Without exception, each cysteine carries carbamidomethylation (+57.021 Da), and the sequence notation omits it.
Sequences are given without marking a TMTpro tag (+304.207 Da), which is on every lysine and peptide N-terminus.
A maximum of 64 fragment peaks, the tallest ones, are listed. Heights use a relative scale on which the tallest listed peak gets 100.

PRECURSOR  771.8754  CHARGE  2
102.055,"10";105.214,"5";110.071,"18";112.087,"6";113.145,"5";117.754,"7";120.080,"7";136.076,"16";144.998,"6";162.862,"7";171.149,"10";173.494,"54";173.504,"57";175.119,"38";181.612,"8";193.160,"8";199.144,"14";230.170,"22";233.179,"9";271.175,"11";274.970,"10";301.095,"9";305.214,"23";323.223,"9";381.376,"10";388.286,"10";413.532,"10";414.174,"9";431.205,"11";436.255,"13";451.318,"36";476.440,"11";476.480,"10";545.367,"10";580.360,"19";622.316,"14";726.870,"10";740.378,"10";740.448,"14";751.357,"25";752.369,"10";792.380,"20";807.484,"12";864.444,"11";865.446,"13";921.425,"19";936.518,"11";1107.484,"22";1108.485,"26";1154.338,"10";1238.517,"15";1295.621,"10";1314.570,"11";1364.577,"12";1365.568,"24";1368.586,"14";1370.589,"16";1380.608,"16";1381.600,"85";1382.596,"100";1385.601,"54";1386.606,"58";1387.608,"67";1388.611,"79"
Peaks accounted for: 175.12 (y1 +R), 792.38 (y6), 921.43 (y7 +E), 1107.48 (y9 +GE), 436.26 (b1 +M), 622.32 (b3 +GE), 751.36 (b4 +E), 864.44 (b5 +I), 271.18 (y2-NH3), 431.21 (y3-NH3), 102.06 (imm. E), 112.09 (imm. R-NH3), 305.21 (whole tag), 1108.49 (y9 13C)
Peptide matches:
1. MGEEICACIR (fairly high)
Modified residues: only the fixed ones | Error: +2.4 ppm | Measured neutral mass: 1541.736 Da | Residues whose order the peaks leave open: G2-E3, C6-I9

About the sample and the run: The sample comes from Mus musculus. Enzymatic digestion was performed using trypsin. Mass spectrometer: Orbitrap Fusion. Fragmentation method: HCD.